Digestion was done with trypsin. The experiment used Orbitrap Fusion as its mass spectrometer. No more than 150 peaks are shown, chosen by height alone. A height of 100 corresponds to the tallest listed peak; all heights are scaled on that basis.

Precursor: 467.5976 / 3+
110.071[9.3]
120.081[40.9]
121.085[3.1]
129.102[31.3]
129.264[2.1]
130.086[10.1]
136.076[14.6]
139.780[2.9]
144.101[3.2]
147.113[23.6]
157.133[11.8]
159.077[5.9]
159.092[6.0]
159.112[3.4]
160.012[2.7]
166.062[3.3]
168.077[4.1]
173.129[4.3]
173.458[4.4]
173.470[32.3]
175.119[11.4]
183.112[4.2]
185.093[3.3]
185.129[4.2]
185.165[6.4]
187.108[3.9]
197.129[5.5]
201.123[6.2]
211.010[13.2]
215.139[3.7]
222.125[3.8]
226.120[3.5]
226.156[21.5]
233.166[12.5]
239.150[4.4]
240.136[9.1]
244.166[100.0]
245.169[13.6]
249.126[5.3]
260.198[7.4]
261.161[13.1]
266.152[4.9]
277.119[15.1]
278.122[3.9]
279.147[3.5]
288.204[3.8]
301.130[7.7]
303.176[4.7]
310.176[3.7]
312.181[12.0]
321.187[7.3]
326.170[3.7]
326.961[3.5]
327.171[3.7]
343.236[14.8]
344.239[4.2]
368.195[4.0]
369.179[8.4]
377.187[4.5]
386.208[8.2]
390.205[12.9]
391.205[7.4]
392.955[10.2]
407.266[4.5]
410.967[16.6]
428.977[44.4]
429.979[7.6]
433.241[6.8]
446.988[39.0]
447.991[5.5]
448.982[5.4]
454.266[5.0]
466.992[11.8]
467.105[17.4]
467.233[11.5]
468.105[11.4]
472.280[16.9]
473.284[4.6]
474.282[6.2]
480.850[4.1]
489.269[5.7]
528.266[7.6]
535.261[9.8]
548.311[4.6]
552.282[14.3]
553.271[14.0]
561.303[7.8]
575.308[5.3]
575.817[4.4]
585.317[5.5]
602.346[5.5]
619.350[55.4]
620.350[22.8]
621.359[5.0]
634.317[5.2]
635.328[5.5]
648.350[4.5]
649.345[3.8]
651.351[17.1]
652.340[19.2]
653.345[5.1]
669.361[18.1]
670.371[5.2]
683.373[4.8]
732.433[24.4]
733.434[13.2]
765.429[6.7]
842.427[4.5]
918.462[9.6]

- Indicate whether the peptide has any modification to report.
  Modifications to report: none.

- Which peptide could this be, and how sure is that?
  - QKEPSVLFEVPK | almost certain, 99%

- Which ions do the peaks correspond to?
  120.08 is b2-H2O^2+, 129.10 is y1-H2O, 130.09 is y1-NH3, 147.11 is y1, 159.11 is int. SV-CO, 185.09 is b3-NH3^2+, 187.11 is int. SV, 197.13 is int. VP, 226.16 is y2-H2O, 233.17 is int. LF-CO, 239.15 is b2-H2O, 240.14 is b2-NH3, 244.17 is y2, 245.17 is y2 M+1, 249.13 is int. FE-CO, 261.16 is int. LF, 277.12 is int. FE, 278.12 is int. FE M+1, 310.18 is y5^2+, 326.17 is int. EVP, 343.24 is y3, 344.24 is y3 M+1, 368.20 is b3-H2O, 369.18 is b3-NH3, 386.21 is b3, 390.21 is int. LFE, 391.21 is int. LFE M+1, 454.27 is y4-H2O, 472.28 is y4, 473.28 is y4 M+1, 552.28 is b5-H2O, 553.27 is b5-NH3, 619.35 is y5, 620.35 is y5 M+1, 651.35 is b6-H2O, 652.34 is b6-NH3, 653.35 is b6-NH3 M+1, 669.36 is b6, 670.37 is b6 M+1, 732.43 is y6, 733.43 is y6 M+1, 765.43 is b7-NH3

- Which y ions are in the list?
  y1, y2, y3, y4, y5 and y6.

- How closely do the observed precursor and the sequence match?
  We calculate m/z 467.5976, so the error is -0.1 ppm.

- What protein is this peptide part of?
  Synaptotagmin-like protein 4 (SYTL4, Q96C24), residues 176 to 187.

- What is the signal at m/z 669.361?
  mz=669.361; ion=b6; description=the first 6 residues (QKEPSV), charge 1+